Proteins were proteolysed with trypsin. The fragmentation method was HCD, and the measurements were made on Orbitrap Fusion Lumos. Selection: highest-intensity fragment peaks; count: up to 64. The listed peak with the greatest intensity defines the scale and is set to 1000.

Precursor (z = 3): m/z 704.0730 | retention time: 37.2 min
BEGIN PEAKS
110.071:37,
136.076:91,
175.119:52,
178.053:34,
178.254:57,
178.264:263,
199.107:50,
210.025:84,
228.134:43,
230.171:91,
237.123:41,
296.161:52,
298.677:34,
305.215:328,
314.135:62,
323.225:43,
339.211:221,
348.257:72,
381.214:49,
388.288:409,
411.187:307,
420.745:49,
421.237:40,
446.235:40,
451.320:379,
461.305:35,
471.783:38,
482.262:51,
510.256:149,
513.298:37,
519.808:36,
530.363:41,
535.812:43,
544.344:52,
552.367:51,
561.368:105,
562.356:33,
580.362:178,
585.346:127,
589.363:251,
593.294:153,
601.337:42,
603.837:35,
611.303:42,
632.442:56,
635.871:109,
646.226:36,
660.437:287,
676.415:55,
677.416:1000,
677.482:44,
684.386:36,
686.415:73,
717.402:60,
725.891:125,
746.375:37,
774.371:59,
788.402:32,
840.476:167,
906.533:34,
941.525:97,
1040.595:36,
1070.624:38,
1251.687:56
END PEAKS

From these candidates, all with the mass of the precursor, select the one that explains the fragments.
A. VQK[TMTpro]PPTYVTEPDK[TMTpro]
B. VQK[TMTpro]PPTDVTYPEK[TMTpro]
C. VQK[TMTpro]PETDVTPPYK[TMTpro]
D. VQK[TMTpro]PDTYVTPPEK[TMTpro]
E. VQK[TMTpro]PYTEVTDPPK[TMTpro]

B. b and y ions that find a matching peak: 4 for A, 16 for B, 5 for C, 8 for D and 4 for E.

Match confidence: 99%
Fragment assignments:
Y immonium 136.076
int(PT) 199.107
b2 228.134
int(PPT) 296.161
whole tag 305.215
int(PTD) 314.135
y3(2+) 339.211
int(PPTD) 411.187
y4(2+) 420.745
y1 451.320
int(PPTDV) 510.256
int(K[TMTpro]P) 530.363
b7(2+) 535.812
int(QK[TMTpro]) 561.368
y2-H2O 562.356
y2 580.362
b8(2+) 585.346
int(PPTDVT) 611.303
a3 632.442
b9(2+) 635.871
b3 660.437
y3 677.416
b10(2+) 717.402
y10(2+) 725.891
y4 840.476
y5 941.525
y6 1040.595
b7 1070.624